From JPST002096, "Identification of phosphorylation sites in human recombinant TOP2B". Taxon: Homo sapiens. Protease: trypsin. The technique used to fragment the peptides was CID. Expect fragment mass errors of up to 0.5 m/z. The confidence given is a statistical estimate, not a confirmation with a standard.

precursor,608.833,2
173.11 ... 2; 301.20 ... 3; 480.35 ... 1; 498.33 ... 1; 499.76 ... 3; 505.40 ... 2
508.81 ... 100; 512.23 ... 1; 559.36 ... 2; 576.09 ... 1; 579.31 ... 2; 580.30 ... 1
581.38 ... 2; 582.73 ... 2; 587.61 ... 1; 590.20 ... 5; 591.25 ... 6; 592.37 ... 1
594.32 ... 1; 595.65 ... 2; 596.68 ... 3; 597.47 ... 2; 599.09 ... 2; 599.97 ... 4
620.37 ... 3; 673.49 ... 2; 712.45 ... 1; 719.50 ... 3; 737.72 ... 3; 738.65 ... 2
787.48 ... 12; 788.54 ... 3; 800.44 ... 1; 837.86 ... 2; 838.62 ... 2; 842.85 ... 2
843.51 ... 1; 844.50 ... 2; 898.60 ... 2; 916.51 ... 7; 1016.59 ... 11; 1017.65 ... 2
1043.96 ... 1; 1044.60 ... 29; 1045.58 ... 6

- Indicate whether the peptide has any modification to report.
  No, nothing to report.

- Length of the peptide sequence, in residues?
  12 residues in total.

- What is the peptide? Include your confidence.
  SIPSLVDGFKPG (0.99)

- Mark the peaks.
  173.11: y2
301.20: y3
620.37: y6
719.50: y7
1016.59: y10
508.81: y10++
712.45: b7
916.51: b9
1044.60: b10
499.76: y10-H2O++
599.97: parent-H2O++
1017.65: y10 13C
1045.58: b10 13C